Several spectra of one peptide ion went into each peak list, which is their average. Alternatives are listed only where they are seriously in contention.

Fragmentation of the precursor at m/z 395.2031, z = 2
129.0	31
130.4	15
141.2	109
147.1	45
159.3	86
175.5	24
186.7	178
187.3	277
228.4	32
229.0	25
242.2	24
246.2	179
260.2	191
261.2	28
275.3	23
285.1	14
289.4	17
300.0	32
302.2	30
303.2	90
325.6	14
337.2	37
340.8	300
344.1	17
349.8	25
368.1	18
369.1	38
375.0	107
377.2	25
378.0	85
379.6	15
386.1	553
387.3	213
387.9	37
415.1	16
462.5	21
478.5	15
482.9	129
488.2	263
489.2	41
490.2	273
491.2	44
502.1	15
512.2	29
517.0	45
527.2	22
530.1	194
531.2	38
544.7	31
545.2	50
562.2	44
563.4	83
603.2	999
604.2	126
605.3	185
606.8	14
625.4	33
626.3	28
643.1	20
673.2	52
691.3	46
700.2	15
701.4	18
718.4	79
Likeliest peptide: ADLDDIK
How sure: moderate, 65%
Other candidates: ADIDDLK (very low, 35%)
Mass alone cannot separate the I and L versions.
Peak assignments, taking the likeliest candidate:
  129.0 y1-H2O
  147.1 y1
  242.2 y2-H2O
  260.2 y2
  300.0 b3
  375.0 y3
  386.1 precursor-H2O++
  490.2 y4
  491.2 y4 isotope
  512.2 b5-H2O
  530.1 b5
  531.2 b5 isotope
  603.2 y5
  604.2 y5 isotope
  643.1 b6
  718.4 y6

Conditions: The sample comes from Escherichia coli. For these spectra the fragmentation method was CID. MS2 resolution: low (0.5 m/z tolerance).